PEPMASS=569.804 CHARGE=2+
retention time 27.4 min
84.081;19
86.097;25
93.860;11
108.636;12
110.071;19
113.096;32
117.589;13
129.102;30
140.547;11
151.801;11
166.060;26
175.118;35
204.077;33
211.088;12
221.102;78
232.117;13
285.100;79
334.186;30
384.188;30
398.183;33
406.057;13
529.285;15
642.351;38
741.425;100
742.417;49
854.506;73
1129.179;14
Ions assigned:
175.118 → y1
642.351 → y6
741.425 → y7
854.506 → y8
285.100 → b2
398.183 → b3
384.188 → y3-17
221.102 → b2-64
334.186 → b3-64
86.097 → L/I immonium
110.071 → H immonium
Top hit: M[Oxidation]HIVAGLPER (0.90)
PTMs: oxidation on M1
Elemental formula: C49H83N15O14S
Theoretical neutral mass: 1137.5965 Da
Share of listed intensity explained: 63%
From protein: Putative N-carbamoyl-D-amino acid hydrolase (NITMOv2_3595, A0A0K2GHA1)
Protein positions: 77-86
Measured neutral mass: 1137.593 Da

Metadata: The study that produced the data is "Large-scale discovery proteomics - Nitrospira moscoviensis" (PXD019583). Species: Nitrospira moscoviensis. Experimental condition: run type: fraction series; strain: M-1; genome: NZ_CP011801.1; material: cells; medium: NOB mineral salts medium with nitrite; setting: membrane bioreactor, steady state; extract: soluble protein fraction, high pH reversed-phase fractionated; fraction: high pH fraction 5. The digestion used trypsin. MS used: Q Exactive.